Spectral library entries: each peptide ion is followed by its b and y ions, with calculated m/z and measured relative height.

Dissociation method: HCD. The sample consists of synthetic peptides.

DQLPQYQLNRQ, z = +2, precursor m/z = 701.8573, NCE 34
147.076 53 y1
244.093 100 b2
303.178 3 y2
357.177 11 b3
417.220 12 y3
523.773 28 y8^2
530.305 14 y4
580.315 8 y9^2
628.823 3 b10^2
658.363 15 y5
821.426 30 y6
873.410 3 b7
949.485 14 y7
1046.538 95 y8
1159.622 10 y9

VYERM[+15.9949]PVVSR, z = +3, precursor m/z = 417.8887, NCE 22
175.119 2 y1
262.151 3 y2
263.139 8 b2
279.174 3 y5^2
348.163 7 b5^2
361.219 27 y3
396.689 3 b6^2
430.742 7 y7^2
446.223 3 b7^2
460.288 2 y4
495.263 86 y8^2
495.758 47 b8^2
557.341 7 y5
576.795 100 y9^2
695.318 5 b5

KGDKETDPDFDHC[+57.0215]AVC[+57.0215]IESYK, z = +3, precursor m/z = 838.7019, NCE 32
147.113 37 y1
186.124 4 b2
301.151 25 b3
310.176 25 y2
397.208 44 y3
429.246 16 b4
526.251 23 y4
558.288 8 b5
624.773 8 b11^2
633.784 33 y10^2
639.335 11 y5
659.336 5 b6
691.297 9 y11^2
693.302 17 b12^2
764.832 26 y12^2
773.317 14 b13^2
774.363 100 b7
799.365 28 y6
808.836 22 b14^2
822.345 6 y13^2
858.370 31 b15^2
870.871 81 y14^2
898.434 25 y7
928.385 3 y15^2
938.385 20 b16^2
969.471 38 y8
978.909 9 y16^2
986.443 23 b9
994.927 5 b17^2
1043.430 8 y17^2
1059.449 13 b18^2
1102.965 9 b19^2
1107.478 4 y18^2
1129.502 38 y9
1133.511 7 b10
1184.496 5 b20^2
1193.502 4 y20^2
1248.538 26 b11
1266.561 10 y10
1381.588 3 y11
1385.597 3 b12
1740.736 4 y14

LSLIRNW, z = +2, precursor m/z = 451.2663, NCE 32
201.123 9 b2
205.097 9 y1
319.140 9 y2
475.241 17 y3
588.325 30 y4
697.436 4 b6
788.441 100 y6

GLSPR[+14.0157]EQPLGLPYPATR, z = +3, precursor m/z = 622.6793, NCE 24
171.113 4 b2
222.632 1 y4^2
258.145 3 b3
352.690 42 y6^2
391.711 2 b7^2
409.232 3 y7^2
440.238 10 b8^2
444.257 14 y4
496.780 16 b9^2
525.291 30 b10^2
542.811 5 y10^2
581.833 47 b11^2
607.320 4 y5
630.359 2 b12^2
704.373 100 y6
711.891 1 b13^2
782.416 8 b7
804.946 8 y14^2
817.457 2 y7
848.462 14 y15^2
874.478 24 y8
879.468 2 b8
987.562 1 y9
992.552 3 b9
1049.574 14 b10
1084.615 1 y10
1162.658 21 b11

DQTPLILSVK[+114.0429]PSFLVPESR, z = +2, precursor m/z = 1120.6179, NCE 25
175.119 4 y1
244.093 8 b2
262.151 7 y2
345.140 13 b3
488.246 96 y4
555.277 12 b5
587.315 12 y5
668.361 30 b6
700.399 6 y6
781.445 29 b7
786.941 3 y13^2
843.483 3 y14^2
847.467 2 y7
868.477 9 b8
934.499 3 y8
948.551 72 y16^2
967.546 10 b9
999.075 15 y17^2
1031.552 100 y9
1063.104 6 y18^2
1209.684 31 b10
1273.690 51 y10
1372.758 18 y11
1459.790 56 y12
1540.837 2 b13
1572.874 43 y13
1685.958 5 y14
1752.990 15 b15
1896.095 4 y16

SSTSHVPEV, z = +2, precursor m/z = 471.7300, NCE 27
118.086 63 y1
175.071 40 b2
247.129 6 y2
300.143 2 b6^2
344.182 58 y3
348.669 7 b7^2
384.698 5 y7^2
413.190 16 b8^2
428.214 4 y8^2
443.250 6 y4
500.210 24 b5
580.309 3 y5
599.278 100 b6
667.341 10 y6
696.331 13 b7
768.389 36 y7
825.374 84 b8
855.421 7 y8

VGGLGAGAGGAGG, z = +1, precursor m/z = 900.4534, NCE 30
204.098 8 y3
214.119 17 b3
261.119 14 y4
318.141 34 y5
327.203 8 b4
384.224 9 b5
389.178 21 y6
446.199 100 y7
455.261 29 b6
512.283 23 b7
517.237 55 y8
574.258 82 y9
583.320 52 b8
640.341 18 b9
687.342 16 y10
697.363 26 b10
744.363 24 y11
768.400 45 b11
801.385 17 y12
825.421 15 b12

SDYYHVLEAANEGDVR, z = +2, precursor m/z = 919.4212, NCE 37
175.119 17 y1
203.066 6 b2
274.187 100 y2
366.130 22 b3
446.236 9 y4
529.193 3 b4
575.278 2 y5
655.328 3 y12^2
666.252 32 b5
689.321 5 y6
760.358 9 y7
765.320 15 b6
831.396 24 y8
878.404 3 b7
960.438 25 y9
1007.447 2 b8
1073.522 64 y10
1172.591 41 y11
1309.650 15 y12
1472.713 2 y13

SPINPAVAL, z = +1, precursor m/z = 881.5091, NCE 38
132.102 4 y1
185.092 83 b2
203.139 22 y2
298.176 71 b3
302.207 9 y3
412.219 100 b4
470.297 22 y5
509.272 22 b5
580.309 25 b6
679.377 4 b7

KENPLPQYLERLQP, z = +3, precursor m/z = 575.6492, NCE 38
116.071 100 y1
244.129 3 y2
257.161 5 y4^2
258.145 8 b2
291.666 2 b5^2
340.192 4 b6^2
372.188 61 b3
469.241 45 b4
513.314 14 y4
572.311 2 y9^2
582.325 70 b5
642.357 38 y5
679.377 7 b6
684.867 8 b11^2
741.409 2 b12^2
755.441 47 y6
807.436 22 b7
918.504 51 y7
970.499 4 b8
1046.563 12 y8
1143.616 18 y9